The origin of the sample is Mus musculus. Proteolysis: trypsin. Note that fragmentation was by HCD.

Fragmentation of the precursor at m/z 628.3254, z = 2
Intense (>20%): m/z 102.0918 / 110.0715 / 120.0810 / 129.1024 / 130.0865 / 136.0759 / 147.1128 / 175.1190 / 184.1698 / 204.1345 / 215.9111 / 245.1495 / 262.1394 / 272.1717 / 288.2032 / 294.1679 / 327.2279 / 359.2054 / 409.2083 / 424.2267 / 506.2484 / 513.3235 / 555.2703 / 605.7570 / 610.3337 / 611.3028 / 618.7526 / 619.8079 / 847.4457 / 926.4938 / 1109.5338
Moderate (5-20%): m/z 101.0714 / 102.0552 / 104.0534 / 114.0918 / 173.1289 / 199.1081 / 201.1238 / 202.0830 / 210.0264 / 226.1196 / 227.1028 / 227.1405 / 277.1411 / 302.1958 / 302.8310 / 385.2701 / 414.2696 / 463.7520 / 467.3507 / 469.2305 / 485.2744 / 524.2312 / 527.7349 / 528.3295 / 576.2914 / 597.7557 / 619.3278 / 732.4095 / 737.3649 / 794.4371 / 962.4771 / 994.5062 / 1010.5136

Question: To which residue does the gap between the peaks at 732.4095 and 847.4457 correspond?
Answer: Taking the difference yields 115.0362, in agreement with aspartate (D), residue mass 115.0269.

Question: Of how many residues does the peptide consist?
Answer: Length: 10 residues.

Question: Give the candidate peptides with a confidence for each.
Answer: HRPDLIDFDK, probability 99%

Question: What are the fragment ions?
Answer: y1 = 147.1128 | y2 = 262.1394 | y3 = 409.2083 | y4 = 524.2312 | y8 = 962.4771 | b2 = 294.1679 | b4 = 506.2484 | b5 = 619.3278 | b6 = 732.4095 | b7 = 847.4457 | b7(2+) = 424.2267 | b8 = 994.5062 | b9 = 1109.5338 | b9(2+) = 555.2703 | y1-H2O = 129.1024 | y1-NH3 = 130.0865 | b2-NH3 = 277.1411 | prec-NH3(2+) = 619.8079 | immonium H = 110.0715 | immonium F = 120.0810

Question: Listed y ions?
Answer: y1, y2, y3, y4 and y8.

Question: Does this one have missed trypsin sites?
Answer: There are none.

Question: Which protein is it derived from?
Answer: Spectrin beta chain, erythrocytic (Sptb, P15508), residues 215 to 224; the same sequence is also encoded elsewhere (other genes: 1).

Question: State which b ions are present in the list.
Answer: b2, b4, b5, b6, b7, b8 and b9.